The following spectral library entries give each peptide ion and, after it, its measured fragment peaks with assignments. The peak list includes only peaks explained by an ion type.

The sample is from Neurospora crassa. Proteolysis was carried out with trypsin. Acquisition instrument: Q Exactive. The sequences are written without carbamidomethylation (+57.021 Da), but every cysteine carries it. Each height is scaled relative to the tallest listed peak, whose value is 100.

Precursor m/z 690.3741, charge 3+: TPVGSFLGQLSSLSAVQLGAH
(101.072, 19) (immonium Q)
(110.072, 33) (immonium H)
(120.081, 18) (immonium F)
(129.066, 11) (internal-GA)
(156.077, 100) (y_1)
(171.113, 24) (a_2)
(173.129, 20) (internal-LS-28)
(186.088, 31) (internal-GQ)
(197.129, 13) (internal-PV)
(199.108, 15) (b_2)
(201.124, 16) (internal-LS)
(227.115, 24) (y_2)
(228.135, 14) (internal-VQ)
(254.151, 22) (internal-PVG)
(284.136, 49) (y_3)
(299.173, 21) (internal-LGQ)
(341.183, 12) (internal-PVGS)
(397.220, 48) (y_4)
(508.253, 33) (y_5-17)
(525.280, 16) (y_5)
(571.288, 15) (b_6-18)
(589.300, 23) (b_6)
(624.347, 30) (y_6)
(684.372, 19) (y_14^2+)
(695.384, 23) (y_7)
(702.384, 35) (b_7)
(741.393, 13) (b_8-18)
(782.417, 49) (y_8)
(869.452, 24) (b_9-18)
(887.465, 49) (b_9)
(895.504, 10) (y_9)
(982.532, 15) (y_10)
(1069.565, 11) (y_11)
Confidence: 0.99

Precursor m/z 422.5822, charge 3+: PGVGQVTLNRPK
(101.072, 18) (immonium Q)
(127.087, 20) (a_2)
(129.103, 100) (y_1-18)
(147.113, 37) (y_1)
(155.082, 60) (b_2)
(226.156, 19) (a_3)
(244.166, 19) (y_2)
(254.151, 39) (b_3)
(311.172, 32) (b_4)
(384.236, 25) (internal-LNR)
(439.231, 82) (b_5)
(514.312, 96) (y_4)
(627.397, 79) (y_5)
(728.444, 86) (y_6)
Confidence: 0.99

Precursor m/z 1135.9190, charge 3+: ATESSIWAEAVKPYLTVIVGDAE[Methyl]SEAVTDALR
(155.082, 20) (b_2-18)
(159.092, 22) (immonium W)
(173.092, 18) (b_2)
(175.119, 52) (y_1)
(233.128, 19) (internal-PY-28)
(261.125, 37) (internal-PY)
(272.124, 24) (internal-AEA)
(284.124, 21) (b_3-18)
(359.241, 95) (y_3)
(374.208, 28) (internal-PYL)
(457.245, 55) (y_4-17)
(458.189, 35) (b_5-18)
(474.269, 30) (y_4)
(475.259, 24) (internal-PYLT)
(571.265, 30) (b_6-18)
(575.317, 73) (y_5)
(674.386, 45) (y_6)
(745.424, 68) (y_7)
(775.359, 22) (b_7)
(846.397, 18) (b_8)
(874.461, 53) (y_8)
(961.499, 94) (y_9)
(1104.554, 57) (y_10)
(1145.548, 18) (b_11)
(1175.586, 36) (y_11)
(1290.621, 38) (y_12)
(1347.640, 100) (y_13)
(1446.720, 45) (y_14)
Confidence: 0.90